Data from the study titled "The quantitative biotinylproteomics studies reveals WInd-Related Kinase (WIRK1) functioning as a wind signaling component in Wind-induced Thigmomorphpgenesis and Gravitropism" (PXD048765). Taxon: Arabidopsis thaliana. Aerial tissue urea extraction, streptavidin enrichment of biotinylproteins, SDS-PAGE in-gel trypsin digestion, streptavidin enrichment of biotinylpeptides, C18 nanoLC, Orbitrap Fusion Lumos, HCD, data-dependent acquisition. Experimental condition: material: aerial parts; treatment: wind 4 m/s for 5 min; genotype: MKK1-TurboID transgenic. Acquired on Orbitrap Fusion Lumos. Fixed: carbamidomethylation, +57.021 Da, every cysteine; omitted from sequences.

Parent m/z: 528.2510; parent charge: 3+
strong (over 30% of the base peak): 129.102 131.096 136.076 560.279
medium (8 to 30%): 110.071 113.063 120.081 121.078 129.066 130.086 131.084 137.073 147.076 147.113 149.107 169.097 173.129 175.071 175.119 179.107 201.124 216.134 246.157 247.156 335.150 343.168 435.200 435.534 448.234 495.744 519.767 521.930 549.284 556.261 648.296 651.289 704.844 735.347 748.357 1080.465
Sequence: SSLSKTEDGETLCR (0.99)
Mods: only the fixed ones; Monoisotopic mass: 1581.7305 Da; Precursor mass error: +0.5 ppm; Measured neutral mass: 1581.731 Da; Residues the ladder does not order: S4-K5, T6-D8, G9-E10
Ions assigned:
147.076 → a2
175.071 → b2
175.119 → y1
335.150 → y2
448.234 → y3
549.284 → y4
648.296 → y11²⁺
735.347 → y6
748.357 → y13²⁺
1080.465 → y9